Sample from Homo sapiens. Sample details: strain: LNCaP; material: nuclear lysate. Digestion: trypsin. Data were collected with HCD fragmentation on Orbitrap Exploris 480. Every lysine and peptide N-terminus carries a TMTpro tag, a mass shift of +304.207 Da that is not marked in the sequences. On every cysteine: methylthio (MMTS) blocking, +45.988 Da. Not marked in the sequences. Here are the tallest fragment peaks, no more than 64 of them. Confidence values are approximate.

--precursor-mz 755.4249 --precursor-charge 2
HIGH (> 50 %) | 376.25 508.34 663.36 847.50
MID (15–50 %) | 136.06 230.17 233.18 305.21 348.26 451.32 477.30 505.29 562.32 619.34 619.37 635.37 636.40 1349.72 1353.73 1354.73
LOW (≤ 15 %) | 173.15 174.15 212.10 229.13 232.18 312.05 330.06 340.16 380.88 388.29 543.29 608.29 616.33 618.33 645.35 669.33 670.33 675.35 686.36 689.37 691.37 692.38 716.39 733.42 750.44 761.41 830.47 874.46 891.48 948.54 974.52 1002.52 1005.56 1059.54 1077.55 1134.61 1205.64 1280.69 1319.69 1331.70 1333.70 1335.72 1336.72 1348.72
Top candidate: AEGTPNQGK
Chance of being right: 99%
Matched intensity: 61% | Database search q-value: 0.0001 | Species: Homo sapiens | Measured neutral mass: 1508.835 Da | Residues whose order the peaks leave open: none
Fragment assignments: internal PN = 212.10, whole tag = 305.21, internal PNQ = 340.16, a(1) = 348.26, b(1) = 376.25, y(1) = 451.32, a(2) = 477.30, b(2) = 505.29, y(2) = 508.34, b(3) = 562.32, y(3)-17 = 619.37, a(4) = 635.37, y(3) = 636.40, b(4)-18 = 645.35, b(4) = 663.36, y(4)-17 = 733.42, y(4) = 750.44, y(5)-17 = 830.47, y(5) = 847.50, b(6) = 874.46, y(6) = 948.54, a(7) = 974.52, b(7) = 1002.52, y(7) = 1005.56, b(8) = 1059.54, y(8) = 1134.61